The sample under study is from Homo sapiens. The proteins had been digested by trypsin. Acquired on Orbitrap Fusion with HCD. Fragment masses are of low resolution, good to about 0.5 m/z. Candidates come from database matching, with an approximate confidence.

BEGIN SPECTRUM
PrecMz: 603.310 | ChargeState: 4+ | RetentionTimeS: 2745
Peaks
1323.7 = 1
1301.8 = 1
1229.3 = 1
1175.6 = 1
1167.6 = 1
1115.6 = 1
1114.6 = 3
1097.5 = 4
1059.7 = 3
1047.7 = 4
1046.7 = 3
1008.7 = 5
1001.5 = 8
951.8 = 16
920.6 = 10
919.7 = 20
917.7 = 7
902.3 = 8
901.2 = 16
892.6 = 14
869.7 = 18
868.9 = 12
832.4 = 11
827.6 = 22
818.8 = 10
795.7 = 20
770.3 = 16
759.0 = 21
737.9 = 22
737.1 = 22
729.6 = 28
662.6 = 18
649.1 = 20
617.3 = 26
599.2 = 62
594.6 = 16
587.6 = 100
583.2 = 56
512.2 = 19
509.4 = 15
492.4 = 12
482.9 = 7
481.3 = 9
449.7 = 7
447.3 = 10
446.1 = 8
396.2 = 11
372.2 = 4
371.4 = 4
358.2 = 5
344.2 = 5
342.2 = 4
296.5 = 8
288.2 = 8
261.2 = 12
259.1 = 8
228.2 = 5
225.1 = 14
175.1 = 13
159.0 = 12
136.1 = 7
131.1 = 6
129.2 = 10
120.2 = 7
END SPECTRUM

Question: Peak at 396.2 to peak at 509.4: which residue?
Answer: The peaks are 113.2 apart, matching leucine or isoleucine (L/I) with residue mass 113.1.

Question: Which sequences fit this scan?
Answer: HSGNITFDEIVNIARQM[+15.9949]RHR
How sure: firm, 99%

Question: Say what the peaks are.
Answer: imm(F) at 120.2, y1+ at 175.1, b2+ at 225.1, y5++ at 372.2, b4+ at 396.2, a5+ at 481.3, b5+ at 509.4, y10++ at 649.1, y18+++ at 729.6, y12++ at 770.3, y13++ at 827.6, y14++ at 901.2, y15++ at 951.8, b9+ at 1001.5, b10-NH3+ at 1097.5, b10+ at 1114.6, b10+ iso1 at 1115.6